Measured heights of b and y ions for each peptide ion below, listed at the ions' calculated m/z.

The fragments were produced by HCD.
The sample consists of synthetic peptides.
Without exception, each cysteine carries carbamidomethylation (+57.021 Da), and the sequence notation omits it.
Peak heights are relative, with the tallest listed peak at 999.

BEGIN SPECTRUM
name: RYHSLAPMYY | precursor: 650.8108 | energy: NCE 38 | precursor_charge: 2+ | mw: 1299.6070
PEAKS
x=182.081 y=310 y1, x=320.172 y=130 b2, x=329.177 y=220 b5++, x=345.145 y=200 y2, x=364.696 y=400 b6++
x=413.222 y=110 b7++, x=457.231 y=80 b3, x=478.742 y=20 b8++, x=544.263 y=220 b4, x=573.238 y=30 y4
x=657.347 y=220 b5, x=728.384 y=999 b6, x=825.437 y=40 b7, x=956.477 y=260 b8
END SPECTRUM

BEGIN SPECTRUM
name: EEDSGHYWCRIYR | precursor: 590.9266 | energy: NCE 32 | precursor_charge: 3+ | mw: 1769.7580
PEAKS
x=175.119 y=180 y1, x=259.092 y=70 b2, x=338.182 y=40 y2, x=384.203 y=70 y5++, x=451.266 y=30 y3
x=477.242 y=320 y6++, x=558.774 y=699 y7++, x=627.303 y=350 y8++, x=655.814 y=470 y9++, x=699.330 y=609 y10++
x=756.844 y=999 y11++, x=798.830 y=30 b12++, x=821.365 y=160 y12++
END SPECTRUM

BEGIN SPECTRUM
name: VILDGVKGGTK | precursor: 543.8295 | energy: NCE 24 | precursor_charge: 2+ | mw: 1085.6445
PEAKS
x=147.113 y=40 y1, x=213.160 y=539 b2, x=248.160 y=10 y2, x=323.698 y=20 y7++, x=326.244 y=80 b3
x=362.203 y=60 y4, x=381.211 y=30 y8++, x=437.753 y=779 y9++, x=441.271 y=90 b4, x=490.298 y=60 y5
x=494.295 y=250 y10++, x=498.292 y=20 b5, x=589.367 y=20 y6, x=597.361 y=30 b6, x=646.388 y=220 y7
x=761.415 y=400 y8, x=874.499 y=999 y9, x=940.546 y=30 b10, x=987.583 y=30 y10
END SPECTRUM

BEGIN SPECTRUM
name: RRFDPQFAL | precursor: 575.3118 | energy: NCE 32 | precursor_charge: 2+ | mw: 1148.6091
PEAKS
x=132.102 y=20 y1, x=203.139 y=20 y2, x=288.156 y=100 b4++, x=313.210 y=30 b2, x=336.682 y=10 b5++
x=400.712 y=50 b6++, x=474.246 y=40 b7++, x=509.764 y=40 b8++, x=575.319 y=999 y5
END SPECTRUM